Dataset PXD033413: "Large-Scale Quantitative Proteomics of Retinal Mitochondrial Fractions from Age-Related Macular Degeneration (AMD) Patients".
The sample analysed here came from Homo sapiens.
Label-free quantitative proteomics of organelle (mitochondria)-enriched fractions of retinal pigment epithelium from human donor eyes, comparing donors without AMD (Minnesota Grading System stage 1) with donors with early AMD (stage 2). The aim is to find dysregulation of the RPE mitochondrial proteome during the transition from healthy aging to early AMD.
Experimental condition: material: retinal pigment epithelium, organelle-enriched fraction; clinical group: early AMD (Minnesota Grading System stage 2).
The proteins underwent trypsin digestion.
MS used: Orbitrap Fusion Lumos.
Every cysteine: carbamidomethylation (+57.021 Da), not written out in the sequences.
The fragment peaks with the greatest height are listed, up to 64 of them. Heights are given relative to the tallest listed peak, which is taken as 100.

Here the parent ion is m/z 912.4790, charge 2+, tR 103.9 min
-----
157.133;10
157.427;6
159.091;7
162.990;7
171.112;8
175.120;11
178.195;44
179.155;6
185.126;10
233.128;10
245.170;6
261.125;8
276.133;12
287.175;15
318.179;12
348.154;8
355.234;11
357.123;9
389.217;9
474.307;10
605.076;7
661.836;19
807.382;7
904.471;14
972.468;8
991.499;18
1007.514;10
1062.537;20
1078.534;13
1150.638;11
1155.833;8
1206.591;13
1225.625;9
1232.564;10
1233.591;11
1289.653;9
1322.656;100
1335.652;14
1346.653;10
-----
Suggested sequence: ALLGFPYASSGENTGIVK
Confidence: 0.90
Chemical formula: C83H130N20O26; Precursor error: -1.7 ppm; Matched intensity: 49%; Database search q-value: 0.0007; Protein match: Protein sel-1 homolog 3 (SEL1L3, Q68CR1); Position in protein: 248-265; Protein's organism: Homo sapiens; Measured neutral mass: 1822.943 Da; Peptide ends: one end was not made by the enzyme; Stretches of unproven order: A1-L2, L3-G4, G11-K18
Identified fragments: 904.471 [y9]; 991.499 [y10]; 1062.537 [y11]; 1225.625 [y12]; 1322.656 [y13]; 661.836 [y13++]; 185.126 [b2]; 355.234 [b4]; 1007.514 [b10]; 157.133 [a2]; 171.112 [LG internal]; 233.128 [PY-CO internal]; 261.125 [PY internal]; 318.179 [LGF internal]